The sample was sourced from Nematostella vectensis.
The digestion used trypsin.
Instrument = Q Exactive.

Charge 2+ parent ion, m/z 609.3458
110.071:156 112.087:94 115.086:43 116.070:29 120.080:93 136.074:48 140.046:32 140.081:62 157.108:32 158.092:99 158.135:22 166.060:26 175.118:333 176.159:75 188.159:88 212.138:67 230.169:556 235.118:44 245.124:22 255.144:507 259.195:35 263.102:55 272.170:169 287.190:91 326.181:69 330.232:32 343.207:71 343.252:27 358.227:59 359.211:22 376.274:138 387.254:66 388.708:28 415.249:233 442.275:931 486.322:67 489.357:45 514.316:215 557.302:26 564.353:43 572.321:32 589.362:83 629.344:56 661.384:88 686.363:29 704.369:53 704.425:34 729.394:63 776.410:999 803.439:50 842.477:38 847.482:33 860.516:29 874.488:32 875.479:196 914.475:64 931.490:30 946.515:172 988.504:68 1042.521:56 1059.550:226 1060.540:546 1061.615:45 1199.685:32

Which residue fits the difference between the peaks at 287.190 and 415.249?
The difference is 128.059, which corresponds to glutamine (Q), residue mass 128.059.

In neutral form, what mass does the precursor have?
1216.677 Da, calculated as (m/z − 1.00728) × 2.

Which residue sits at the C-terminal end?
Arginine, written R.

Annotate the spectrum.
| m/z | ion |
|---|---|
| 112.09 | R-NH3 immonium |
| 120.08 | F immonium |
| 157.11 | y1-H2O |
| 158.09 | y1-NH3 |
| 175.12 | y1 |
| 230.17 | tag ion |
| 255.14 | y2-NH3 |
| 259.20 | a1 |
| 263.10 | int. FD |
| 272.17 | y2 |
| 287.19 | b1 |
| 326.18 | y3-NH3 |
| 343.21 | y3 |
| 387.25 | a2 |
| 415.25 | b2 |
| 442.28 | y4 |
| 486.32 | a3 |
| 514.32 | b3 |
| 557.30 | y5 |
| 661.38 | b4 |
| 686.36 | y6-H2O |
| 704.37 | y6 |
| 776.41 | b5 |
| 803.44 | y7 |
| 847.48 | a6 |
| 875.48 | b6 |
| 914.48 | y8-NH3 |
| 931.49 | y8 |
| 946.52 | b7 |

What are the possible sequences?
(+229.16)-GQVFDVAPR (confidence 0.99)

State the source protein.
Mitogen-activated protein kinase (NEMVEDRAFT_v1g116697, A7SFQ0), residues 12 to 20.

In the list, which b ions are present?
b1, b2, b3, b4, b5, b6 and b7.